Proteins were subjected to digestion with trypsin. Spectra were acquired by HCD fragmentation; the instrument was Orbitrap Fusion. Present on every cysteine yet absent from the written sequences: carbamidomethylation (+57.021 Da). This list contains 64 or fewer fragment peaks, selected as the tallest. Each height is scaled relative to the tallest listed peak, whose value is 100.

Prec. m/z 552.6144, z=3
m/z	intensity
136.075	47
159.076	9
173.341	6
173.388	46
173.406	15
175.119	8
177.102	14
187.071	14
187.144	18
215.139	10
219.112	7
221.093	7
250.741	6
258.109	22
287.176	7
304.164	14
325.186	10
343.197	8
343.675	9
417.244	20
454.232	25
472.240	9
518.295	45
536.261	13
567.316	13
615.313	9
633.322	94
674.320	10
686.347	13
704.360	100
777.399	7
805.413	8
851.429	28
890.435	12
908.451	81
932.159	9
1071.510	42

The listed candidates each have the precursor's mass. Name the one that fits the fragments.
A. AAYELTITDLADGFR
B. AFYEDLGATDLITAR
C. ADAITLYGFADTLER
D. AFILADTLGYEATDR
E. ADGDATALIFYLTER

C - ADAITLYGFADTLER.

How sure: firm
Identified fragments:
136.08	imm(Y)
159.08	a2
175.12	y1
187.07	b2
187.14	internal-IT-CO
215.14	internal-IT
219.11	internal-FA
221.09	internal-YG
258.11	b3
304.16	y2
343.68	y6-H2O^2+
417.24	y3
454.23	b5-H2O
472.24	b5
518.30	y4
536.26	y9^2+
567.32	b6-H2O
615.31	y5-H2O
633.32	y5
686.35	y6-H2O
704.36	y6
805.41	b8
851.43	y7
890.44	y8-H2O
908.45	y8
1071.51	y9